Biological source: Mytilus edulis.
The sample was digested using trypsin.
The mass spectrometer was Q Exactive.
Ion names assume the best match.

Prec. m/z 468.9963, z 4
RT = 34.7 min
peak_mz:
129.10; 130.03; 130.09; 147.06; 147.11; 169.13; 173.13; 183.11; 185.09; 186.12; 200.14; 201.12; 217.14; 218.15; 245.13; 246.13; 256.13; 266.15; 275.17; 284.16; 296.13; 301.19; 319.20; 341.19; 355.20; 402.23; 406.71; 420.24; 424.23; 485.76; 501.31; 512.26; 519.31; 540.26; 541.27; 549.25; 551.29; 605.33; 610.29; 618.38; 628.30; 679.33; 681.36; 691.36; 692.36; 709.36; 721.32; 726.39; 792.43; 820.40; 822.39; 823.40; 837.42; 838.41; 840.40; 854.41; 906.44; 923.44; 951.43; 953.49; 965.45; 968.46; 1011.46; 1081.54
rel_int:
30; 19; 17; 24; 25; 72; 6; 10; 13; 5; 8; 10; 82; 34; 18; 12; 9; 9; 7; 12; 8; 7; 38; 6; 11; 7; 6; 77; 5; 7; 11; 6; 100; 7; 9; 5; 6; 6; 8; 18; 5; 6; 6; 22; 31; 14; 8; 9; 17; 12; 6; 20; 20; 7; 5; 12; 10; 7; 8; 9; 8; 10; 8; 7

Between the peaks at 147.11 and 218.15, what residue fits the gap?
The distance between the peaks is 71.04, which fits the residue mass of alanine (A), 71.04.

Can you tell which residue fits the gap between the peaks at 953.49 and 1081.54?
The distance between the peaks is 128.05, which fits the residue mass of glutamine (Q), 128.06.

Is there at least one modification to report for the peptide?
Yes. What should be reported: propionamide on C11.

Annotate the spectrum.
ion	m/z
y1 +K	147.11
y2 +A	218.15
y3 +T	319.20
y4 +T	420.24
y5 +V	519.31
y6 +V	618.38
y7 +C(+71.04)	792.43
b2 +IM	245.13
b5 +SAH	540.26
b8 +KGE	854.41
b9 +V	953.49
b10 +Q	1081.54
b10++	541.27
b11++ +C(+71.04)	628.30
y1-H2O	129.10
y1-NH3	130.09
y2-H2O	200.14
y2-NH3	201.12
y3-H2O	301.19
y4-H2O	402.23
y5-H2O	501.31
a2	217.14
a5	512.26
int. KG	186.12
int. SAH	296.13
int. SAHK	424.23

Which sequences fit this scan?
IMSAHKGEVQC(+71.04)VVTTAK
Confidence in the match: fairly high

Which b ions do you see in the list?
b2, b5, b8, b9, b10 and b11.